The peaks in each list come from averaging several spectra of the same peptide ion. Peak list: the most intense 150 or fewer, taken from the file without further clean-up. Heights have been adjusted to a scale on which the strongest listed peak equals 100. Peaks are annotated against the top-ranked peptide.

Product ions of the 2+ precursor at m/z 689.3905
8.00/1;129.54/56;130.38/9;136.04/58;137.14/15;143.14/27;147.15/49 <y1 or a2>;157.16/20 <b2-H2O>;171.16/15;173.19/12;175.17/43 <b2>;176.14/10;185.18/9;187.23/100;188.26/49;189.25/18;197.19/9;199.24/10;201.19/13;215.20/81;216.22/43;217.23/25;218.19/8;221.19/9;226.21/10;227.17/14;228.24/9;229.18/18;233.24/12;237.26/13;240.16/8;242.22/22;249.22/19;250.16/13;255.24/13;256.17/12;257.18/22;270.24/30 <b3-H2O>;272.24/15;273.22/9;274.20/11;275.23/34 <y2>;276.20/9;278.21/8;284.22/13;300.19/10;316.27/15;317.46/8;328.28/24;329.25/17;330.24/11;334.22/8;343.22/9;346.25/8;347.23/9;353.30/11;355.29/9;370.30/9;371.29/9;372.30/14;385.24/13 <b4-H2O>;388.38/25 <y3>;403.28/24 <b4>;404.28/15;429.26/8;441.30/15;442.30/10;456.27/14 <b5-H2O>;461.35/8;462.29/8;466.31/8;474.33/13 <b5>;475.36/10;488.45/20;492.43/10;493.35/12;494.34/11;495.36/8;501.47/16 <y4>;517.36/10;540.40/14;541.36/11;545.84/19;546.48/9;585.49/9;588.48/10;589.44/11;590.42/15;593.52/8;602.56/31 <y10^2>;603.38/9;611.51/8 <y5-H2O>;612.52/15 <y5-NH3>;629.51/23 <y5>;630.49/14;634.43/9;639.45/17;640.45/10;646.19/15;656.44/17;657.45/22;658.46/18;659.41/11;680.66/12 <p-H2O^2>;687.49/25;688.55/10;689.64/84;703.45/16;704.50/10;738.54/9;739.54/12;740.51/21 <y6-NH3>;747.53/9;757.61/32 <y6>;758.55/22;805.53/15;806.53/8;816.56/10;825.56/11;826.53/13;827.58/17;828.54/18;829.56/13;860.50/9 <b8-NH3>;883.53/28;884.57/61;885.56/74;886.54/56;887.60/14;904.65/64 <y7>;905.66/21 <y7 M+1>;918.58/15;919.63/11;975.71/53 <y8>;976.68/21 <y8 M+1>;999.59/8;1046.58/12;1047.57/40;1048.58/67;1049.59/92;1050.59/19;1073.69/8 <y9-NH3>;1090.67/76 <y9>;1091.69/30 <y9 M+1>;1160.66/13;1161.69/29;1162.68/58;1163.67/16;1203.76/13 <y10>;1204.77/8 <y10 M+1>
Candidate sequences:
#1 SSLDAFQQILKK (prob. 99%)
Monoisotopic mass: 1376.7664 Da
Cleavages seen: 9 of 11
Order not fixed by the main ion series: none

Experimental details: Organism: Zea mays. Fragmentation by HCD. Expect fragment mass errors of up to 0.5 m/z.